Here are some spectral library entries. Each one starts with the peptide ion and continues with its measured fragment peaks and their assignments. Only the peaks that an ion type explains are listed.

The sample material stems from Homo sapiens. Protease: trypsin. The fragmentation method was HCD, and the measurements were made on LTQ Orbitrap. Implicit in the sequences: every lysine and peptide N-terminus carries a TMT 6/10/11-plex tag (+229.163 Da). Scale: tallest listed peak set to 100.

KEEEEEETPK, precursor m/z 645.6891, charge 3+
230.1702 100 whole tag
237.1681 11 y2²⁺
358.7391 10 b2²⁺
376.2758 37 y1
423.2608 9 b3²⁺
473.3281 57 y2
487.7803 10 b4²⁺
552.3042 19 b5²⁺
574.3763 7 y3
616.8253 20 b6²⁺
681.3453 25 b7²⁺
703.4184 7 y4
1232.6469 6 b6
1333.6858 5 a7
1361.6759 5 b7
1362.6851 5 b7 iso1
Probability: 99%

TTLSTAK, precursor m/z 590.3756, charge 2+
230.1703 100 whole tag
303.2231 8 a1
331.2181 11 b1
376.2758 26 y1
404.2706 4 a2
414.2534 3 b2-H2O
432.2654 17 b2
447.3133 12 y2
517.3547 5 a3
545.3508 10 b3
548.3608 7 y3
581.3638 2 parent-H2O²⁺
632.3826 9 b4
635.3925 16 y4
705.4305 2 a5
715.4169 4 b5-H2O
733.4287 7 b5
748.4776 6 y5
804.4697 6 b6
849.5249 10 y6
Probability: 90%

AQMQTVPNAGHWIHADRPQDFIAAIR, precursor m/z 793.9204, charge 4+
110.0714 100 Imm-H
120.0809 13 Imm-F
158.0926 9 y1-NH3
159.0917 7 Imm-W
167.0930 8 internal GH-CO
175.1192 68 y1
184.1083 7 internal PN-CO
195.0881 12 internal GH
212.1033 34 internal PN
230.1706 65 whole tag
283.1405 13 internal PNA
288.2036 7 y2
301.2078 15 b1
381.1681 7 internal GHW
429.2667 65 b2
477.2209 13 internal PNAGH
532.3121 9 a3
560.3075 50 b3
593.8387 13 y10²⁺
660.3725 9 a4
663.3007 10 internal PNAGHW
688.3663 54 b4
690.4325 45 y6
747.3881 8 b18³⁺
755.4013 20 y13²⁺
755.9025 27 y13²⁺ iso1
761.4205 14 a5
771.4033 33 b5-H2O
789.4136 63 b5
811.9429 18 y14²⁺
812.4447 28 y14²⁺ iso1
860.4890 10 a6
870.4718 12 b6-H2O
888.4827 32 b6
904.9820 19 y15²⁺
905.4837 33 y15²⁺ iso1
1030.5702 22 y9
1143.0903 21 y20²⁺
1143.5911 54 y20²⁺ iso1
Probability: 99%

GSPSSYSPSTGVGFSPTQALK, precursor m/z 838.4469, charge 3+
120.0809 28 Imm-F
136.0758 32 Imm-Y
157.0972 15 internal GV
167.0820 7 internal SP-H2O
171.1132 8 internal PT-CO
181.0976 6 internal PT-H2O
185.0923 14 internal SP
199.1082 8 internal PT
230.1138 6 internal TQ
230.1704 100 whole tag
287.1929 7 b1
292.1296 6 internal GFS
309.1573 6 internal PTQ-H2O
327.1666 10 internal PTQ
346.2283 5 a2
374.2243 18 b2
376.2762 84 y1
398.2036 5 internal PTQA
489.3598 44 y2
558.3102 12 b4
560.3965 40 y3
617.3456 7 a5
627.3306 12 b5-H2O
645.3405 36 b5
671.4313 10 y4-NH3
688.4565 17 y4
780.4088 25 a6
789.5049 15 y5
790.4013 6 b6-H2O
808.4037 36 b6
867.4387 17 a7
877.4250 19 b7-H2O
886.5571 48 y6
895.4357 61 b7
973.5886 20 y7
1051.5298 6 a9
1079.5225 5 b9
1177.6857 14 y9
1237.5883 10 b11
1393.6925 6 b13
Probability: 99%